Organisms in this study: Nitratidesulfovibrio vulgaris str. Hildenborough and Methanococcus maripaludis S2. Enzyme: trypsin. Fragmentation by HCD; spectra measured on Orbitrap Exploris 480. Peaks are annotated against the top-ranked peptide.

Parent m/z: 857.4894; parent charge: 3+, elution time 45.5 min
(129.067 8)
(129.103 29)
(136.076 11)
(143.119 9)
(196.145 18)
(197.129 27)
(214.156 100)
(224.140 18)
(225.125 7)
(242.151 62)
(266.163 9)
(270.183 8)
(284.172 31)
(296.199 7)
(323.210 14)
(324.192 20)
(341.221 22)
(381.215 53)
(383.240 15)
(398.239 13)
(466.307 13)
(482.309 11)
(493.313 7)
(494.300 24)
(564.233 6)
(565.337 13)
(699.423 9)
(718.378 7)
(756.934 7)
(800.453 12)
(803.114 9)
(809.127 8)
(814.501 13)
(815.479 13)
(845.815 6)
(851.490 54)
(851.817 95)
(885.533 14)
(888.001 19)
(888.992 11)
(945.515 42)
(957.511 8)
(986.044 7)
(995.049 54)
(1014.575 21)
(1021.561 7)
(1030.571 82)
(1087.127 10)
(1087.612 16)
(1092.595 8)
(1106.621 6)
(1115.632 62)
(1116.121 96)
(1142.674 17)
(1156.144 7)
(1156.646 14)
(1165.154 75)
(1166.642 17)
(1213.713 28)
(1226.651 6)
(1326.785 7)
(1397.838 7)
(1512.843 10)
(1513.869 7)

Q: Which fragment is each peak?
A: 284.172 y2; 383.240 y3; 482.309 y4; 814.501 y7; 885.533 y8; 1014.575 y9; 1142.674 y10; 1213.713 y11; 1326.785 y12; 1397.838 y13; 699.423 y13 2+; 1512.843 y14; 756.934 y14 2+; 888.001 y16 2+; 945.515 y17 2+; 995.049 y18 2+; 1030.571 y19 2+; 1087.127 y20 2+; 1115.632 y21 2+; 1165.154 y22 2+; 242.151 b2; 341.221 b3; 398.239 b4; 129.103 y1-H2O; 266.163 y2-H2O; 986.044 y18-H2O 2+; 1021.561 y19-H2O 2+; 1106.621 y21-H2O 2+; 1156.144 y22-H2O 2+; 1156.646 y22-NH3 2+; 224.140 b2-H2O; 225.125 b2-NH3; 323.210 b3-H2O; 324.192 b3-NH3; 381.215 b4-NH3; 493.313 b5-H2O; 494.300 b5-NH3; 565.337 b6-NH3; 1226.651 b12-H2O; 214.156 a2; 851.490 p-H2O 3+; 851.817 p-NH3 3+; 129.067 int AG; 270.183 int IVG; 136.076 imm. Y

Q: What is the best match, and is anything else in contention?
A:
- QIVGLAVDYVDAIAKEAGFKVVHK (99%)

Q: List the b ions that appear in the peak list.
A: b2, b3 and b4.

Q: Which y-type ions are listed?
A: y2, y3, y4, y7, y8, y9, y10, y11, y12, y13, y14, y16, y17, y18, y19, y20, y21 and y22.

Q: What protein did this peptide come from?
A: Amino acid ABC transporter, periplasmic amino acid-binding protein (DVU_1238, Q72CP5, Nitratidesulfovibrio vulgaris), residues 44 to 67.